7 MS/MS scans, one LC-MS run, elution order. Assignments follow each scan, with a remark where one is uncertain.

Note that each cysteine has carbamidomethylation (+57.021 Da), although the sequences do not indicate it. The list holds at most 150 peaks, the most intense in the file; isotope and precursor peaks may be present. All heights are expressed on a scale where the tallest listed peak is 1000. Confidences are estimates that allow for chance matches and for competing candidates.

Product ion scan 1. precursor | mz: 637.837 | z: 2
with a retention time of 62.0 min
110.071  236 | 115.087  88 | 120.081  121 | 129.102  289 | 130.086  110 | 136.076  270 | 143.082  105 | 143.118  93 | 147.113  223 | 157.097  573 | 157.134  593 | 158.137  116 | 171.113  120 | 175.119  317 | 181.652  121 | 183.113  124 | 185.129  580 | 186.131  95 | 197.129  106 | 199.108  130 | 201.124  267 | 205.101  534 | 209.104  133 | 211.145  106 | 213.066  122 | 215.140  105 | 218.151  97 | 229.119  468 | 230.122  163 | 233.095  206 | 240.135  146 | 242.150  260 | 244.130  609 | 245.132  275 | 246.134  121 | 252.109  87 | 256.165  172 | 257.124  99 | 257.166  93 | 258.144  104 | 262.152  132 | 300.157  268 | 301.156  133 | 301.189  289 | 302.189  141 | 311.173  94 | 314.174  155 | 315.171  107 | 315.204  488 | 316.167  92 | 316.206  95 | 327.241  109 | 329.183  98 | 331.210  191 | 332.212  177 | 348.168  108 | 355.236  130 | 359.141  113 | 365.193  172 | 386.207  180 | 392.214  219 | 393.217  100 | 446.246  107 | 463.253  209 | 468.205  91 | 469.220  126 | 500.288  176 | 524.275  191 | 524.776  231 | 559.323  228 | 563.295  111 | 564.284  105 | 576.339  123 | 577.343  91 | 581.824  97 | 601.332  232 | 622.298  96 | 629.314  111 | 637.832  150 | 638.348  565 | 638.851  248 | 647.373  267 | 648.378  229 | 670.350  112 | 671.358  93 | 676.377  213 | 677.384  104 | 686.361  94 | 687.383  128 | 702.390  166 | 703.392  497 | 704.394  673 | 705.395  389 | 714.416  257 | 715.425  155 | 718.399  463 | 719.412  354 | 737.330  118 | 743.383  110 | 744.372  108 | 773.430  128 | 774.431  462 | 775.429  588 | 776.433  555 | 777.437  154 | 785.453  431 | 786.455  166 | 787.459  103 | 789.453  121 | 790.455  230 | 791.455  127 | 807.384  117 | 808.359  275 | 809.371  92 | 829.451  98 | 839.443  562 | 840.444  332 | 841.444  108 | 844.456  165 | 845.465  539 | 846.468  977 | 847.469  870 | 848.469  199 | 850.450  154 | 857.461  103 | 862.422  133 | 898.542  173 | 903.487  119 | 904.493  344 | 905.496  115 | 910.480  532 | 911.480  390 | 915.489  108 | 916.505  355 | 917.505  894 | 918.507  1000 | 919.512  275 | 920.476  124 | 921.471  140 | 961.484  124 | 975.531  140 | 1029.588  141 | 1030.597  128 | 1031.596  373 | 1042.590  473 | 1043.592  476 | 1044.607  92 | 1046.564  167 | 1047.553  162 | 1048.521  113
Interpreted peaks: [(175.119, "y1"), (563.295, "y5"), (676.377, "y6"), (839.443, "y7"), (910.480, "y8"), (524.275, "y9²⁺"), (365.193, "b3"), (348.168, "b3-NH3"), (110.071, "imm H"), (120.081, "imm F"), (136.076, "imm Y"), (524.776, "y9²⁺ M+1"), (677.384, "y6 M+1"), (840.444, "y7 M+1"), (841.444, "y7 M+2"), (911.480, "y8 M+1")]
Possible peptides:
  INHAYLFSGPR (high)
  TMGSLALTGQPAK (very low)
The evidence is split between these peptides.
Likely co-fragmented peptide: LDAANAAALASSAK, 2+, precursor 637.34. Ions: y1 147.113, y2 218.151, b2 229.119, b3 300.157, y4 392.214, y5 463.253, y6 576.339, y7 647.373, y9 789.453, y10 903.487

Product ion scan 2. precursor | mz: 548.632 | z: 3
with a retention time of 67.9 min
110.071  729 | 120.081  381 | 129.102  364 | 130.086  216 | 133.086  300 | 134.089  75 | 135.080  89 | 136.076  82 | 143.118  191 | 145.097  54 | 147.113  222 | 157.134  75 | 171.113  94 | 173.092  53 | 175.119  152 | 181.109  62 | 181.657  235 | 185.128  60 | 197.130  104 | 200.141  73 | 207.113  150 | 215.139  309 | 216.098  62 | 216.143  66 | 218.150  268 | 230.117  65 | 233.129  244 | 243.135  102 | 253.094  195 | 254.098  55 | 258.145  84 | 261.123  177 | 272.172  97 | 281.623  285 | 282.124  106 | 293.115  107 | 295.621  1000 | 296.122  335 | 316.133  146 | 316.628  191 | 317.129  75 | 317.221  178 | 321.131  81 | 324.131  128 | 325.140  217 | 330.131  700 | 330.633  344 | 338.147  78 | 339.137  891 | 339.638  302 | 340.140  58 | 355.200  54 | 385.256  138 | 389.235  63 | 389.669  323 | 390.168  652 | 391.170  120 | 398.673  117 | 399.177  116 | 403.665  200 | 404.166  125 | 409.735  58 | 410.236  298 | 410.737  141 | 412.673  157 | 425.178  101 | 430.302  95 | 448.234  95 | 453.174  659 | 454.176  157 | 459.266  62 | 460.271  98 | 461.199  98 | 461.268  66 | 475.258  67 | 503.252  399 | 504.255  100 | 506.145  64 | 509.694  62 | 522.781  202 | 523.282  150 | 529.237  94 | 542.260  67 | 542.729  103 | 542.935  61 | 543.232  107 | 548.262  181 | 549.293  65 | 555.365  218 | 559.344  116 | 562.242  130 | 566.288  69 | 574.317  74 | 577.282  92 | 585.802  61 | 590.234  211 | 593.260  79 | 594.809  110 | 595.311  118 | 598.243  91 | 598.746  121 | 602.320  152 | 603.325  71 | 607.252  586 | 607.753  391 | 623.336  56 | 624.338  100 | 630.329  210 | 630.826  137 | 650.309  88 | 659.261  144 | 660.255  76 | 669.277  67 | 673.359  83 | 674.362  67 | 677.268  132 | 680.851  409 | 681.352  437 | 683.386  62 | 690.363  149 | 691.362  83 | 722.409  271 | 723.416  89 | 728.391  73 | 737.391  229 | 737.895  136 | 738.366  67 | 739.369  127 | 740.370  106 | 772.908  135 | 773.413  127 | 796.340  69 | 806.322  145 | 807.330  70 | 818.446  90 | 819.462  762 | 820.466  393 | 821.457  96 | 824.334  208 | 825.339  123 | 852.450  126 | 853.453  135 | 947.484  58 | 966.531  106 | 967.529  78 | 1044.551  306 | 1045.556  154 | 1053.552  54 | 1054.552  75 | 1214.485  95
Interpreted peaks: [(175.119, "y1"), (448.234, "y3"), (577.282, "y4"), (690.363, "y5"), (818.446, "y6"), (409.735, "y6²⁺"), (1044.551, "y8"), (522.781, "y8²⁺"), (566.288, "y9²⁺"), (594.809, "y10²⁺"), (630.329, "y11²⁺"), (680.851, "y12²⁺"), (737.391, "y13²⁺"), (772.908, "y14²⁺"), (171.113, "b2"), (585.802, "y10-H2O²⁺"), (728.391, "y13-H2O²⁺"), (143.118, "a2"), (523.282, "y8²⁺ M+1"), (595.311, "y10²⁺ M+1"), (630.826, "y11²⁺ M+1"), (681.352, "y12²⁺ M+1"), (691.362, "y5 M+1"), (737.895, "y13²⁺ M+1"), (773.413, "y14²⁺ M+1"), (1045.556, "y8 M+1")]
Possible peptides:
  VAITAGSPEKLELCR (high)
Likely co-fragmented peptide: HDAEHSFPYEIVAK, 3+, precursor 548.27. Ions: y1 147.113, y2 218.150, b2 253.094, y3 317.221, b3 324.131, y4 430.302, b4 453.174, y5 559.344, b5 590.234, b6 677.268, y6 722.409, y7 819.462, b7 824.334, y8 966.531

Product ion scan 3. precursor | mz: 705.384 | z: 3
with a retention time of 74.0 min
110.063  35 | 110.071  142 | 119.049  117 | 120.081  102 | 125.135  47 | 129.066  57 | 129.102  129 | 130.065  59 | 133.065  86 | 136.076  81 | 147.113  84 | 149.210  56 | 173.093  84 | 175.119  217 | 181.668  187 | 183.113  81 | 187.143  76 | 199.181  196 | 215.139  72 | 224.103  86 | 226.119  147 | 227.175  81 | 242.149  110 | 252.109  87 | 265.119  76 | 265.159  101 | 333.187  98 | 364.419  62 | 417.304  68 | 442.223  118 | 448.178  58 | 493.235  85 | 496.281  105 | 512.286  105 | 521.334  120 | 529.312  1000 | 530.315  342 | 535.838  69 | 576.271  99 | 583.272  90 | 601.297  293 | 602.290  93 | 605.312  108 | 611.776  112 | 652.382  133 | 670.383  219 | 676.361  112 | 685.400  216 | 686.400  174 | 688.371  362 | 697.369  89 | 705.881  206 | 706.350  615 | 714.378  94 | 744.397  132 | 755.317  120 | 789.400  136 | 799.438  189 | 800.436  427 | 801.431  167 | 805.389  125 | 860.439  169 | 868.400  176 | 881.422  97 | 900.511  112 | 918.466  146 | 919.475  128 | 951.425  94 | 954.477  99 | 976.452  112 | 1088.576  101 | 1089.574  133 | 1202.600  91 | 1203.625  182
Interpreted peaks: [(175.119, "y1"), (333.187, "y3"), (529.312, "y5"), (265.159, "y5²⁺"), (685.400, "y7"), (799.438, "y8"), (227.175, "b2"), (918.466, "b8"), (1088.576, "b10"), (1202.600, "b11"), (512.286, "y5-NH3"), (199.181, "a2"), (110.071, "imm H"), (530.315, "y5 M+1"), (686.400, "y7 M+1"), (919.475, "b8 M+1"), (1089.574, "b10 M+1")]
Possible peptides:
  LIAEHPEQIGNLNGVPVSAR (high)

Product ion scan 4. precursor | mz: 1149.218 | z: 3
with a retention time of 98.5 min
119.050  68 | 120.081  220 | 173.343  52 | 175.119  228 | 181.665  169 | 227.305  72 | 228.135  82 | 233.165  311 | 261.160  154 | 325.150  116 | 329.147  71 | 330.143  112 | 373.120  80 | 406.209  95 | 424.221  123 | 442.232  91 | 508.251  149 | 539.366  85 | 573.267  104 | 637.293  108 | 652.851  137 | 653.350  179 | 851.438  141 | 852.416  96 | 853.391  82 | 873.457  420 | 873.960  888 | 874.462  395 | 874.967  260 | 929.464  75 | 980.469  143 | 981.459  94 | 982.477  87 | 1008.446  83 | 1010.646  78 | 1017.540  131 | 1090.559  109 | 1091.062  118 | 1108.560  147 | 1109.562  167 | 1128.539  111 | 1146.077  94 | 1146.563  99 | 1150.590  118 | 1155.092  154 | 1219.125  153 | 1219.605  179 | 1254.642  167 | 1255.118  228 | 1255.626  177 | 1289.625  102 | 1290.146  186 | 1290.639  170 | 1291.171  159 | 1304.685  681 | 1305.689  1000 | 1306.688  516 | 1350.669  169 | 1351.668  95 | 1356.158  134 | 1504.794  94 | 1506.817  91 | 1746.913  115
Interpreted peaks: [(175.119, "y1"), (508.251, "y4"), (637.293, "y5"), (980.469, "y8"), (1108.560, "y9"), (1304.685, "y11"), (652.851, "y11²⁺"), (1504.794, "y13"), (873.457, "y16²⁺"), (261.160, "b2"), (1090.559, "y9-H2O"), (573.267, "b5-NH3"), (233.165, "a2"), (329.147, "internal AEQ"), (330.143, "internal SQN"), (442.232, "internal PGSTV"), (120.081, "imm F"), (653.350, "y11²⁺ M+1"), (1109.562, "y9 M+1"), (1305.689, "y11 M+1"), (1306.688, "y11 M+2")]
Possible peptides:
  FLSQNMM[Oxidation]AAEQFTGQPGSTVPVKETIEAFDR (low)
  FLSQNM[Oxidation]MAAEQFTGQPGSTVPVKETIEAFDR (very low)
Positional isomers that this scan does not fully resolve.

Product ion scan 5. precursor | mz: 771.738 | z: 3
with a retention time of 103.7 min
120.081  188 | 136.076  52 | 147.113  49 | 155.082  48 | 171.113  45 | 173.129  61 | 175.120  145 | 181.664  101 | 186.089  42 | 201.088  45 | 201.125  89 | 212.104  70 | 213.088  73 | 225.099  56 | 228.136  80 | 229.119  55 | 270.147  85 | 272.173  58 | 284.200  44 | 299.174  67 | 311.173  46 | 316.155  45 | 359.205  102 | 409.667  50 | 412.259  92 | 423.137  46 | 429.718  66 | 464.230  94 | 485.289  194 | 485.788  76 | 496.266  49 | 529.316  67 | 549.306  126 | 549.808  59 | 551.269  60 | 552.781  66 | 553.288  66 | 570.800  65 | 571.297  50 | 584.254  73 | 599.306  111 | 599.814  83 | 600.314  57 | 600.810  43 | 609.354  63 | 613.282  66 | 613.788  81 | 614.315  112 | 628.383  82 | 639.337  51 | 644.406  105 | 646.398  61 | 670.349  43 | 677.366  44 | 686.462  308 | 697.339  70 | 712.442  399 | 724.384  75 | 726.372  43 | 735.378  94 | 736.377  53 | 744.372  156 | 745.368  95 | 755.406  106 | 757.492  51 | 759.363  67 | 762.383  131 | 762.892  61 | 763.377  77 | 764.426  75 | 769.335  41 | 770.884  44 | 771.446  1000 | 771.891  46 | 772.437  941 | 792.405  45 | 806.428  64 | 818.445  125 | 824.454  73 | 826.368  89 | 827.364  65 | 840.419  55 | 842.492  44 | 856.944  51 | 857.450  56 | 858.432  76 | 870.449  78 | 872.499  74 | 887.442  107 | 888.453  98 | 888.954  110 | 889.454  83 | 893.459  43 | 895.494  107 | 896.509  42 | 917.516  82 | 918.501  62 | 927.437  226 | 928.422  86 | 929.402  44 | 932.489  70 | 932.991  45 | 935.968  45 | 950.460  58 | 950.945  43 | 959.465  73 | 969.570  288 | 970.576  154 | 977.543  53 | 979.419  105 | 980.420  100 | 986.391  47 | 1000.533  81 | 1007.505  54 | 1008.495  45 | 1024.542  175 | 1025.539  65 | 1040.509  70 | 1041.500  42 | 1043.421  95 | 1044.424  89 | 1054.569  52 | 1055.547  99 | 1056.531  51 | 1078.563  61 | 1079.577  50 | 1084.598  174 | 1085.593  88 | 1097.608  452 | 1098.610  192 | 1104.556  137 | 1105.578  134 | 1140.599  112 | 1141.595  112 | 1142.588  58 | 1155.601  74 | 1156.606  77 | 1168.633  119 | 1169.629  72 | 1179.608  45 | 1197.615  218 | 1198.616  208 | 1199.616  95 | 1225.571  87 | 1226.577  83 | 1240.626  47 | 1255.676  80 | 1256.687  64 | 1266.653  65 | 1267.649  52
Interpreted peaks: [(175.120, "y1"), (272.173, "y2"), (359.205, "y3"), (529.316, "y5"), (628.383, "y6"), (842.492, "y8"), (1000.533, "y10"), (1097.608, "y11"), (549.306, "y11²⁺"), (1168.633, "y12"), (1255.676, "y13"), (759.363, "b7"), (858.432, "b8"), (228.136, "y4-NH3²⁺"), (824.454, "y8-H2O"), (840.419, "b8-H2O"), (927.437, "b9-H2O"), (1040.509, "b10-H2O"), (316.155, "internal TDV"), (549.808, "y11²⁺ M+1"), (1098.610, "y11 M+1"), (1169.629, "y12 M+1"), (1256.687, "y13 M+1")]
Possible peptides:
  M[Oxidation]SIAGPWVSISAPGTDVVGLSPR (very high)
Likely co-fragmented peptide: SHMEVLDDLNAIGFANGVGPGVYDIHSPR, 4+, precursor 770.88. Ions: b2 225.099, y4 496.266, b5 584.254, y5 609.354, b6 697.339, y6 724.384, y7 887.442, y11 1197.615, b11 1225.571

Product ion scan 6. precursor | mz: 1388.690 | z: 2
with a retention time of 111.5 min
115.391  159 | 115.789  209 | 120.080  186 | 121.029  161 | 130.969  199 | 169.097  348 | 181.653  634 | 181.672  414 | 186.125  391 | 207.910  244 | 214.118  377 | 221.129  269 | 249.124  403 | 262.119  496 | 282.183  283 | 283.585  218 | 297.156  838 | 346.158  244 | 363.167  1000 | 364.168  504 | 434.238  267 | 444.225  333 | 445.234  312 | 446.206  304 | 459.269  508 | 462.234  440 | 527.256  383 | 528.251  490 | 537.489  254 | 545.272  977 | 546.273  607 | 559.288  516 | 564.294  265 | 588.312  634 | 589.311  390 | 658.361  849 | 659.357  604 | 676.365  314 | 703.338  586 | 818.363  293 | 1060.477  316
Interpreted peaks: [(459.269, "y4"), (588.312, "y5"), (703.338, "y6"), (818.363, "y7"), (1060.477, "y9"), (249.124, "b2"), (363.167, "b3"), (462.234, "b4"), (676.365, "b6"), (444.225, "b4-H2O"), (545.272, "b5-H2O"), (658.361, "b6-H2O"), (221.129, "a2"), (434.238, "a4"), (169.097, "internal PA"), (186.125, "internal NV-CO"), (214.118, "internal NV"), (262.119, "internal FN"), (282.183, "internal IPA"), (120.080, "imm F"), (364.168, "b3 M+1"), (546.273, "b5-H2O M+1"), (589.311, "y5 M+1")]
Possible peptides:
  TFNVTIPAIPYEQLEELDDEGQVR (high)

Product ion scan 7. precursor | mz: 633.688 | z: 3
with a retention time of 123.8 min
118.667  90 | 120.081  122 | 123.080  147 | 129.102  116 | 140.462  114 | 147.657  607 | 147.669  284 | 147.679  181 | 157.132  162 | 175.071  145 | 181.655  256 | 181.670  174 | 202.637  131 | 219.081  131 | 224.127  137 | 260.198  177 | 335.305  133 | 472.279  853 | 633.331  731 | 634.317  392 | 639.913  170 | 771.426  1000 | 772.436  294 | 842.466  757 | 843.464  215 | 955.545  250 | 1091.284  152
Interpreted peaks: [(260.198, "y2"), (472.279, "y4"), (771.426, "y7"), (842.466, "y8"), (955.545, "y9"), (129.102, "y1-H2O"), (175.071, "a2"), (120.081, "imm F"), (772.436, "y7 M+1"), (843.464, "y8 M+1")]
Possible peptides:
  DSIGTPFLLLAGLEPDLK (high)

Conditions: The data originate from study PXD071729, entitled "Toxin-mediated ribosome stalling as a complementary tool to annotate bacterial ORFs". Sample organism: Mycobacterium tuberculosis H37Rv. The protein sample was treated with trypsin for digestion. Spectra were acquired on Orbitrap Eclipse.